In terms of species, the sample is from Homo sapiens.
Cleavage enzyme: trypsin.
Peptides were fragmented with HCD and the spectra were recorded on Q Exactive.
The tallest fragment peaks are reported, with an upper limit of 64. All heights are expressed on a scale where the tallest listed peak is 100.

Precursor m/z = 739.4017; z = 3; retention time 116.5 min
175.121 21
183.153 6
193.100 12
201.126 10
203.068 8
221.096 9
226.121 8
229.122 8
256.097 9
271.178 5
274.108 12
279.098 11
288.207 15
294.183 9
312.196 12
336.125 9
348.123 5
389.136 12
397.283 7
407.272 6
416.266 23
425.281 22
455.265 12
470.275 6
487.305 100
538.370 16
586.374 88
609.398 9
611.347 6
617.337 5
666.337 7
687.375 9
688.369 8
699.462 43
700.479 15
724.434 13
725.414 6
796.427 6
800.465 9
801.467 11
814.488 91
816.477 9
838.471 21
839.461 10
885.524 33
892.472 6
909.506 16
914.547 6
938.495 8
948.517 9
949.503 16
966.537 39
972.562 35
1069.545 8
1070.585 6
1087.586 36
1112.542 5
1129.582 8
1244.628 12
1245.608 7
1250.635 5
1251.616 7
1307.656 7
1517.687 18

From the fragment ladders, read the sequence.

The precursor is at m/z 739.4017, its charge is 3+, and its neutral mass is 2215.183 Da.

y series, C-terminal end first, starting from the mass of water plus a proton (19.018):
y1 175.121: +156.103 = R
y2 288.207: +113.086 = L/I
y3 416.266: +128.059 = Q
y4 487.305: +71.039 = A
y5 586.374: +99.069 = V
y6 699.462: +113.088 = L/I
y7 814.488: +115.026 = D
y8 885.524: +71.036 = A
y9 972.562: +87.038 = S
y10 1087.586: +115.024 = D
y11 1250.635: +163.049 = Y
What is left from the last y ion to MH+: 965.56 = a gap of unknown composition

b series, N-terminal end first, starting from the mass of a proton (1.007):
b ion 312.196: +311.189 = a gap of unknown composition
b ion 425.281: +113.085 = L/I
b ion 538.370: +113.089 = L/I
b ion 609.398: +71.028 = A
b ion 724.434: +115.036 = D
b ion 838.471: +114.037 = N
b ion 909.506: +71.035 = A
b ion 966.537: +57.031 = G
b ion 1244.628: +278.091 = a gap, perhaps D + Y, or F + M, or M + M(+15.99)

The steps fix <gap 311.189>LLADNAGYDSADLVAQLR, where a mass stands for residues that they leave open. Each L may be isoleucine.

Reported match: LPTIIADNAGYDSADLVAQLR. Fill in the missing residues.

The gap of 311.189 is LPT, calculated 311.185.
Its calculated mass is 2215.148 Da, and the precursor gives 2215.183.

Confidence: confident, 98%
Assignments: {"175.121": "y1", "183.153": "a2", "193.100": "int GY-CO", "201.126": "int DL-CO", "203.068": "int DS", "221.096": "int GY", "229.122": "int DL", "256.097": "int DSA-H2O", "271.178": "y2-NH3", "274.108": "int DSA", "279.098": "int YD", "288.207": "y2", "294.183": "b3-H2O", "312.196": "b3", "336.125": "int GYD", "389.136": "int DSAD", "397.283": "a4", "407.272": "b4-H2O", "416.266": "y3", "425.281": "b4", "470.275": "y4-NH3", "487.305": "y4", "538.370": "b5", "586.374": "y5", "609.398": "b6", "611.347": "int PTIIAD", "699.462": "y6", "724.434": "b7", "814.488": "y7", "838.471": "b8", "885.524": "y8", "909.506": "b9", "948.517": "b10-H2O", "949.503": "b10-NH3", "966.537": "b10", "972.562": "y9", "1087.586": "y10", "1244.628": "b12", "1250.635": "y11"}